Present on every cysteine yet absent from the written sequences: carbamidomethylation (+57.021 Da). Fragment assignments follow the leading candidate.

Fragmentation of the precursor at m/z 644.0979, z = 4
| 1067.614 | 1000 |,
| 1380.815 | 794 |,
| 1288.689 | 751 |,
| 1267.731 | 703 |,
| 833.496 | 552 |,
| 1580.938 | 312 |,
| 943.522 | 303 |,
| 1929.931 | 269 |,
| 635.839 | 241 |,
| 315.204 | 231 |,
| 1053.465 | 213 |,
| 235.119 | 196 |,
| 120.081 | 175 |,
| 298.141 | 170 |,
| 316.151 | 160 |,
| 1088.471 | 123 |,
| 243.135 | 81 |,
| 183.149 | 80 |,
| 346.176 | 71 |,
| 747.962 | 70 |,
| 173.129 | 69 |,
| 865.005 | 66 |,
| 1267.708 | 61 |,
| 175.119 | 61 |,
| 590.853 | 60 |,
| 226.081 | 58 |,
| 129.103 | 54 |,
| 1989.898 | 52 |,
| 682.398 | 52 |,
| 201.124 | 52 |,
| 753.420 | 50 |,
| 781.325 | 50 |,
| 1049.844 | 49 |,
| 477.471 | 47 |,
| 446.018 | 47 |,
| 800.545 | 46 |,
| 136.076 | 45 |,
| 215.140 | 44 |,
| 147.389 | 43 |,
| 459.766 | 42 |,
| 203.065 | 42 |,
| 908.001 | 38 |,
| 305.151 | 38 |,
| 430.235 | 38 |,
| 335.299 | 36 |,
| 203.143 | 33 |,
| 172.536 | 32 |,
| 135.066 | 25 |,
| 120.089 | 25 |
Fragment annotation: y(3) +PAK 315.20, y(8) 833.50, y(10) +PH 1067.61, y(11)++ +L 590.85, y(12) +S 1267.73, y(13) +I 1380.82, y(15) +SI 1580.94, y(21)+++ 753.42, b(2) +DS 203.07, b(3) +L 316.15, y(1)-H2O 129.10, y(2)-NH3 201.12, y(13)-NH3++ 682.40, b(3)-H2O 298.14, int. LE-CO 215.14, int. PH 235.12, int. LE 243.14, imm(F) 120.08
Suggested sequence: DSLLENSSFSIISLPHPVHGKPAK, 90%
Formula: C116H185N31O35; Matched intensity: 60%; Source protein: Ribonuclease H2 subunit B (LOC113492825, A0A7E5VDC9); Position in protein: 33-56; Species: Trichoplusia ni; Neutral mass: 2572.362 Da

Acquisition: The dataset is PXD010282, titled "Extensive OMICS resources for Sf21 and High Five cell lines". Species in the dataset: Spodoptera frugiperda and Trichoplusia ni. Experimental condition: strain: High Five; material: cells; extract: tryptic peptides, high pH reversed-phase prefractionated; method: MaxQuant Andromeda peak list, HCD FTMS. Enzyme used for proteolysis: trypsin. Processing: isotope clusters collapsed and converted to charge 1; other peaks left as measured.